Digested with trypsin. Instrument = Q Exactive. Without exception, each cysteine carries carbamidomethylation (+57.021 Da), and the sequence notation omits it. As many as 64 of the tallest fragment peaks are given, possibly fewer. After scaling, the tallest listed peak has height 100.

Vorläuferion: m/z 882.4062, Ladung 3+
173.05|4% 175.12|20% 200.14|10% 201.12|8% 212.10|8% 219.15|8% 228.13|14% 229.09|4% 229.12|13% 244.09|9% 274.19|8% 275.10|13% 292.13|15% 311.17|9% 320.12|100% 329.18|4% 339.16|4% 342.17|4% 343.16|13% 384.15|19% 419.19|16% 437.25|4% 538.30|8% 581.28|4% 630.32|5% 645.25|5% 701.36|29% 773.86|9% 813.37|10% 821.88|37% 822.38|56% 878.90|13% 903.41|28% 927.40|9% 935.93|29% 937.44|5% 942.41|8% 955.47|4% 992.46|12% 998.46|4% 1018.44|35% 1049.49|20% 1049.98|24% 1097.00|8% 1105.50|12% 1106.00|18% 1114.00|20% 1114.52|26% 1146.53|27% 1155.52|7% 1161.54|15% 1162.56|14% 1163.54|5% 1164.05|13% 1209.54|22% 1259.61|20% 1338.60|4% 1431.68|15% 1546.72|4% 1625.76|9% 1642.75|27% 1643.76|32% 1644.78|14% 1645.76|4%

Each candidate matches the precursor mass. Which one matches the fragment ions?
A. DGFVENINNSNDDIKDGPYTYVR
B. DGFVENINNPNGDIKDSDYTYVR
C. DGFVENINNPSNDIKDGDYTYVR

B: DGFVENINNPNGDIKDSDYTYVR.

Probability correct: 99%
Annotated peaks:
320.12 b3
822.38 y14^2+i
821.88 y14^2
1018.44 y8
1643.76 y14+i
935.93 y16^2
701.36 y5
903.41 y7
1642.75 y14
1146.53 y9
1114.00 y19^2
1259.61 y10
175.12 y1
1049.49 y18^2
384.15 internal PNGD
1106.00 y19-NH3^2+i
419.19 b4
292.13 a3
1431.68 y12
228.13 internal NI
229.12 internal VE
878.90 y15^2
343.16 internal VEN
1105.50 y19-NH3^2
992.46 y17^2
200.14 internal NI-CO
813.37 y14-NH3^2
1625.76 y14-NH3
927.40 y16-NH3^2
244.09 internal EN
274.19 y2
212.10 internal NP
201.12 internal VE-CO
538.30 y4
645.25 b6-NH3
1163.54 y20^2
630.32 y10^2
437.25 y3
173.05 b2
342.17 y5-H2O^2
229.09 internal NN